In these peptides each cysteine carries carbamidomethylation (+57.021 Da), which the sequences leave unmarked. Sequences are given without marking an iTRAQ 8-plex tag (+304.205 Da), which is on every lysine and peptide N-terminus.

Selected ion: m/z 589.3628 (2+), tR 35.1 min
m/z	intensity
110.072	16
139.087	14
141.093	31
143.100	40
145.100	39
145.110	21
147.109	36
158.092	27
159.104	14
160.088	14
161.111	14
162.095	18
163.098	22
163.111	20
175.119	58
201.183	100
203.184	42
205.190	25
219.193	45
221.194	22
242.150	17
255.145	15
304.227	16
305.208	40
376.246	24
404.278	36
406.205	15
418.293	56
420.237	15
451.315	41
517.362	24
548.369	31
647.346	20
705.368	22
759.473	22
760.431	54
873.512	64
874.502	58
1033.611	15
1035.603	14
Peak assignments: 175.119 y1 +R, 406.205 y4 +SSG, 647.346 y6 +QI, 760.431 y7 +I, 418.293 b1 +I, 158.092 y1-NH3
Match: IIQISSGR
Posterior probability: 0.95
PTMs: only the fixed ones
Formula: C44[13C]7H92N15[15N]O15
Mass error: -1.9 ppm
Matched intensity: 19%
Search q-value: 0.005
From protein: Synaptopodin-2 (SYNPO2, Q9UMS6)
Position in protein: 259-266
Taxon: Homo sapiens
Neutral mass: 1176.711 Da

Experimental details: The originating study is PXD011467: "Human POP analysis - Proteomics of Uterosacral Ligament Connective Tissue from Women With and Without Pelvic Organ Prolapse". This sample is of Homo sapiens origin. Sample conditions: material: uterosacral ligament connective tissue. Protease for the digest: trypsin. Data were collected on Q Exactive.